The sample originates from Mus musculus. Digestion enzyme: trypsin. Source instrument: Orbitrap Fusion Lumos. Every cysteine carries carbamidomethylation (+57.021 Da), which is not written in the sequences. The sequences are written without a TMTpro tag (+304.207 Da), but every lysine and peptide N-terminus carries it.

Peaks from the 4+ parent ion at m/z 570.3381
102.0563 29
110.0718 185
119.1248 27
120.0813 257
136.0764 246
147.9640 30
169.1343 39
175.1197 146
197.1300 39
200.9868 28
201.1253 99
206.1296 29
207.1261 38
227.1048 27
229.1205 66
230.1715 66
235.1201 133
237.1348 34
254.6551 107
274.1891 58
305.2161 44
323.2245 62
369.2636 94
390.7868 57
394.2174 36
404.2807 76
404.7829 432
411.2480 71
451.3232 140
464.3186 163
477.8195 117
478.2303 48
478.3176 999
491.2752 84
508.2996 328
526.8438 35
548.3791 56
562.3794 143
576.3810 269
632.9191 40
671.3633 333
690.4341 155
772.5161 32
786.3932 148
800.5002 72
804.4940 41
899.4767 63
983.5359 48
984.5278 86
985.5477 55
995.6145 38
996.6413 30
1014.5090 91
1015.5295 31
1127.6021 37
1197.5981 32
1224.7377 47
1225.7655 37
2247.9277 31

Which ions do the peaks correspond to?
imm(H) (110.07), imm(F) (120.08), imm(Y) (136.08), internal PV-CO (169.13), y1 (175.12), internal PV (197.13), internal LD-CO (201.13), y3++ (206.13), internal PH-CO (207.13), internal LD (229.12), internal PH (235.12), internal HV (237.13), y4++ (254.66), y2 (274.19), intact tag (305.22), b1++ (369.26), y3-NH3 (394.22), b2++ (404.78), y3 (411.25), b3++ (478.32), y4-NH3 (491.28), y4 (508.30), b4++ (526.84), b5++ (576.38), b6++ (632.92), y5 (671.36), b7++ (690.43), y6 (786.39), b9++ (804.49), y7 (899.48), y8 (1014.51)

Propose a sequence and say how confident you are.
1. KAFPVLDIDYPHVR: secure, 99%